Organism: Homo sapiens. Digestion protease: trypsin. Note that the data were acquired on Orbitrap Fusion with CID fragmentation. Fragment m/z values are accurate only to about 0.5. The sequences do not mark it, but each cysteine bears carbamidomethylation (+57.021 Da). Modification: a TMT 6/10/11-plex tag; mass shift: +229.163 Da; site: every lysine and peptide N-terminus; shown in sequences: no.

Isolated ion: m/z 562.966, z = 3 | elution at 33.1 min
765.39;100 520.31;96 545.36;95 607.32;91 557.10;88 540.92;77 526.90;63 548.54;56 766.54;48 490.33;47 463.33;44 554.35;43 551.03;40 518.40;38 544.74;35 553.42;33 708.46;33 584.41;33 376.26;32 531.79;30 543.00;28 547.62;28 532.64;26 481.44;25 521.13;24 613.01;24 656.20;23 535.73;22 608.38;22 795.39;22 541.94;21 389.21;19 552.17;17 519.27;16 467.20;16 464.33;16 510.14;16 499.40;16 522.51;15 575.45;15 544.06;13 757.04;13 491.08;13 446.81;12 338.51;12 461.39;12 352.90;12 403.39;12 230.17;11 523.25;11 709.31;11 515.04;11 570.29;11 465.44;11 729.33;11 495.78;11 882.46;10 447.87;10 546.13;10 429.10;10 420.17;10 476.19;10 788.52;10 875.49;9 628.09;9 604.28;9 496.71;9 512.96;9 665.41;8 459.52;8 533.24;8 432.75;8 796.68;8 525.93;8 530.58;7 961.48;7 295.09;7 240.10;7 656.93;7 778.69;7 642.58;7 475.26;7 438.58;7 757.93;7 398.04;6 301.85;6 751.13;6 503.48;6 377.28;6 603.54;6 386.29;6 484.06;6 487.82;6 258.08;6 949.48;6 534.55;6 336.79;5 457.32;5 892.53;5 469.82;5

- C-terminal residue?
  Lysine, K.

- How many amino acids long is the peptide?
  12 residues.

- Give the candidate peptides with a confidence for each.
  1) RASCTSSTSGSK (confidence 99%)

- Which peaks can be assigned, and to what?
  * 376.26 = y1
* 463.33 = y2
* 520.31 = y3
* 607.32 = y4
* 708.46 = y5
* 795.39 = y6
* 882.46 = y7
* 386.29 = b1
* 457.32 = b2
* 352.90 = b4(2+)
* 403.39 = b5(2+)
* 892.53 = b6
* 446.81 = b6(2+)
* 490.33 = b7(2+)
* 540.92 = b8(2+)
* 584.41 = b9(2+)
* 613.01 = b10(2+)
* 432.75 = y7-H2O(2+)
* 961.48 = b7-H2O
* 481.44 = b7-H2O(2+)
* 531.79 = b8-H2O(2+)
* 575.45 = b9-H2O(2+)
* 557.10 = precursor-H2O(3+)
* 377.28 = y1 M+1
* 464.33 = y2 M+1
* 521.13 = y3 M+1
* 608.38 = y4 M+1
* 709.31 = y5 M+1

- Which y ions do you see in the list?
  y1, y2, y3, y4, y5, y6 and y7.